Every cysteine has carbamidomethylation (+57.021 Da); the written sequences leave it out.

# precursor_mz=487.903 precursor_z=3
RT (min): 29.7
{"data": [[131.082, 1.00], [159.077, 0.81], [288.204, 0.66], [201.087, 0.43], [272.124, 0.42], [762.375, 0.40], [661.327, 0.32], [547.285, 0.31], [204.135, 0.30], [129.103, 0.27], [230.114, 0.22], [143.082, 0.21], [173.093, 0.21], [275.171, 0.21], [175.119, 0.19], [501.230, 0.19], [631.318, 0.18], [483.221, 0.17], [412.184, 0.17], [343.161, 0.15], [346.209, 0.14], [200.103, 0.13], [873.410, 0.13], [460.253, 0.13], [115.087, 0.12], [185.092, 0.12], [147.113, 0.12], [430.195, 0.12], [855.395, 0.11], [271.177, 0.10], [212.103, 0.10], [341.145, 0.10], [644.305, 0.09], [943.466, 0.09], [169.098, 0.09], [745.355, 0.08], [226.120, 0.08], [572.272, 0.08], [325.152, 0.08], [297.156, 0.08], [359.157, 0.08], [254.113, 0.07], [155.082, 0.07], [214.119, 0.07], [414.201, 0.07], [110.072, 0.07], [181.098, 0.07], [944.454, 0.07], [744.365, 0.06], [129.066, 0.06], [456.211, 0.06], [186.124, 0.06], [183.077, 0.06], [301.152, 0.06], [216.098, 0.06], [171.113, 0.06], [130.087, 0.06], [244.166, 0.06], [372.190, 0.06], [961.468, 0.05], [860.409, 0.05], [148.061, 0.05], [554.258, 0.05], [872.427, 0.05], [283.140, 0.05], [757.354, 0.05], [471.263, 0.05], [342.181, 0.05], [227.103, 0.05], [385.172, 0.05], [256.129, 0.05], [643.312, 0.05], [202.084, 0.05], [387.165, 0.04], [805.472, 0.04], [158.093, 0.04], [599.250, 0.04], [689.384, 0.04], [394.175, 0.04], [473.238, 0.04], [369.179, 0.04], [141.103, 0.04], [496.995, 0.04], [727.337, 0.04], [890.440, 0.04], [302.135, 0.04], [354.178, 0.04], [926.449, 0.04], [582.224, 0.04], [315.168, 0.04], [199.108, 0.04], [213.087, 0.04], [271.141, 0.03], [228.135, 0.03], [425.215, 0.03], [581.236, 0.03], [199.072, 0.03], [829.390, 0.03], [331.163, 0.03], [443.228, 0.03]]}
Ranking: {"SAAQ(+0.98)AAAQTNSNAAGK": 0.99}
PTMs: deamidation on Q4; Cleavages seen: 14 of 15; Source protein: SERPINE1 mRNA-binding protein 1 (SERBP1, Q8NC51); Position in protein: 53-68; Precursor neutral mass: 1460.687 Da
What each peak is: 131.082 -> a2 | 159.077 -> b2 | 201.087 -> int(AQ(+0.98)) | 272.124 -> int(AAQ(+0.98)) | 762.375 -> y8 | 661.327 -> y7 | 547.285 -> y6 | 204.135 -> y2 | 129.103 -> y1-H2O | 230.114 -> b3 | 143.082 -> int(AA) | 173.093 -> int(AQ(+0.98)-CO) | 275.171 -> y3 | 501.230 -> b6 | 483.221 -> b6-H2O | 412.184 -> b5-H2O | 343.161 -> int(AAQ(+0.98)A) | 346.209 -> y4 | 200.103 -> int(AQ) | 873.410 -> y9-NH3 | 460.253 -> y5 | 115.087 -> int(AA-CO) | 147.113 -> y1 | 430.195 -> b5 | 212.103 -> b3-H2O | 341.145 -> b4-H2O | 644.305 -> y7-NH3 | 943.466 -> y10-H2O | 745.355 -> y8-NH3 | 572.272 -> b7 | 359.157 -> b4 | 214.119 -> int(AAA) | 944.454 -> y10-NH3 | 744.365 -> y8-H2O | 129.066 -> int(AG) | 186.124 -> y2-H2O | 301.152 -> int(AQT) | 216.098 -> int(TN) | 130.087 -> y1-NH3 | 372.190 -> int(AAQT) | 961.468 -> y10 | 554.258 -> b7-H2O | 872.427 -> y9-H2O | 283.140 -> int(AQT-H2O) | 643.312 -> y7-H2O | 202.084 -> int(NS) | 387.165 -> int(NSNA) | 473.238 -> a6 | 890.440 -> y9 | 271.141 -> int(AAQ) | 331.163 -> a4 | 443.228 -> y5-NH3

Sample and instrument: Biological source: Homo sapiens. Conditions of this sample: strain: HEK293T; material: cells; method: Q Exactive, data-dependent MS/MS. Peptides were generated by digestion with trypsin. Fragmentation technique: HCD.